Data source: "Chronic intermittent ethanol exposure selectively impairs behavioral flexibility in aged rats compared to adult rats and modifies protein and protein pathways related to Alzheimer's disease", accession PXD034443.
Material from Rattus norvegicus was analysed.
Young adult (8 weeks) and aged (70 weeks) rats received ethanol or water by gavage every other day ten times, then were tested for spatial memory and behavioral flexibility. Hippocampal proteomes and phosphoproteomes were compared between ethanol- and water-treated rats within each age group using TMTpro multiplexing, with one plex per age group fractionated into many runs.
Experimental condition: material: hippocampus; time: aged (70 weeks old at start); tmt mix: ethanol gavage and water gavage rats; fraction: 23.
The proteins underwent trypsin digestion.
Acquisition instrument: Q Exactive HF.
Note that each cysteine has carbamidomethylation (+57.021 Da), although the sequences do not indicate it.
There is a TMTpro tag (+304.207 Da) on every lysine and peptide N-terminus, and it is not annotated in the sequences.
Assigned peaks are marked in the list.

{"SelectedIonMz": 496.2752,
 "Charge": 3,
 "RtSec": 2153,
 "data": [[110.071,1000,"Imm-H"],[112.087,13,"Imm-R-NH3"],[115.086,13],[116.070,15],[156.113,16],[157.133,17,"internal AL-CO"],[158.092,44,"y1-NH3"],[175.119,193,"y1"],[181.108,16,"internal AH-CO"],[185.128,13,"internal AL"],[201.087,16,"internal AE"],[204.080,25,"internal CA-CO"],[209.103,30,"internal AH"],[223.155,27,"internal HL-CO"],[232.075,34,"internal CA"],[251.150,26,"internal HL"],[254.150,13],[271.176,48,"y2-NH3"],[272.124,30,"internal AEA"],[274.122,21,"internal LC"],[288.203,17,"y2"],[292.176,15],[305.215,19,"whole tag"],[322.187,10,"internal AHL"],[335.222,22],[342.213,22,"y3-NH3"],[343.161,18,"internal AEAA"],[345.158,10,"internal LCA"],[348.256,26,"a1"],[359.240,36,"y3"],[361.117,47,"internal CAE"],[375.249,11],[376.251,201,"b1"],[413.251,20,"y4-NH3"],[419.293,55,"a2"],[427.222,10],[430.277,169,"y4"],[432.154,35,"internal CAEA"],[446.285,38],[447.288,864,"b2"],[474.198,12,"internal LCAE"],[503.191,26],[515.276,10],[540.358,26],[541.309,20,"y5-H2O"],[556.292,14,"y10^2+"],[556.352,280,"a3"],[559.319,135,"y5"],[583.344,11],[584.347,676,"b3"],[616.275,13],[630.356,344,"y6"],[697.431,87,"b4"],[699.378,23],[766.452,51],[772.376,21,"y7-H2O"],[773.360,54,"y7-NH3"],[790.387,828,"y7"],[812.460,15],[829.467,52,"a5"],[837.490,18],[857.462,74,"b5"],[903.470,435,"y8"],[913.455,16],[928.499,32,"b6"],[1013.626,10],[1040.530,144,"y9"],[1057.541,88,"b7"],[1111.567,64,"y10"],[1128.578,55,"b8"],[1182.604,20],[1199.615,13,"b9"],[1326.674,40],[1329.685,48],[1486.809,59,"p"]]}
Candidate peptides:
- AAHLCAEAALR 99%
Modified residues: only the fixed ones | Molecular formula: C57[13C]7H108N18[15N]2O18S | Theoretical neutral mass: 1485.8047 Da | Backbone bonds with an ion: 10 of 10 | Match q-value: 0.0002 | Observed mass: 1485.804 Da | Order not fixed by the main ion series: none